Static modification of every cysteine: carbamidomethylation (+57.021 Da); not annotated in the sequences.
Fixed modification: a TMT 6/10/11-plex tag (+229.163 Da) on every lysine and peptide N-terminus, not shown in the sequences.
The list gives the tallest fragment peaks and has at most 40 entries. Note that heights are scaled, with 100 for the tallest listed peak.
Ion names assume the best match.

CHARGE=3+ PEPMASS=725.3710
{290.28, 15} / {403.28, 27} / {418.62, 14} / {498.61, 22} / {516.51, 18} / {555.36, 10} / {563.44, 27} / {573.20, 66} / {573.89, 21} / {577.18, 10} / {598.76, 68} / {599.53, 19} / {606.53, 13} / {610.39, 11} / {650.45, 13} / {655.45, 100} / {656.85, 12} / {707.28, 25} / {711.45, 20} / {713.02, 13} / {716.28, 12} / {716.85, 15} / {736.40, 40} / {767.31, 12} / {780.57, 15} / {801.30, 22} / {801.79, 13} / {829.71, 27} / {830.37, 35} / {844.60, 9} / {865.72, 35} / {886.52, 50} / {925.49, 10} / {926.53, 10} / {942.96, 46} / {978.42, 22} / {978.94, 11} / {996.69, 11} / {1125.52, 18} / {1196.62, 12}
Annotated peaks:
mz,ion
290.28,y(2)
403.28,y(3)
516.51,y(4) or y(9)-H2O++
555.36,y(5)-H2O
563.44,b(8)++
573.20,y(5)
598.76,b(9)++
655.45,b(10)++
736.40,y(6)
767.31,b(4)
801.30,b(12)++
830.37,b(13)++
865.72,y(7)
886.52,b(14)++
925.49,b(6)
942.96,b(15)++
978.42,y(8) or b(7)-H2O
996.69,b(7)
1125.52,b(8)
1196.62,b(9)
Plausible peptides:
#1 DQFFSAAEAIEYGLIDR | 0.99
Modified residues: only the fixed ones; Chemical formula: C96[13C]4H149N22[15N]O31; Error: +0.8 ppm; Explained intensity: 68%; Source protein: ATP-dependent Clp protease proteolytic subunit (clpP, B1X4K7); Protein positions: 201-217; Observed mass: 2173.091 Da; Residues whose order the peaks leave open: D1-F4, S5-A6, D16-R17

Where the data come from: The sample was sourced from Paulinella chromatophora. Bead-beating lysis, differential centrifugation into 10 fractions plus lysate; protein aggregation capture with trypsin digestion; TMT 11-plex labelling and pooling; 8 peptide fractions by BioSPE PepFrac tips; Orbitrap Fusion Lumos. enzyme=trypsin. Instrument: Orbitrap Fusion Lumos; fragmentation: CID. Fragment m/z values are accurate only to about 0.5.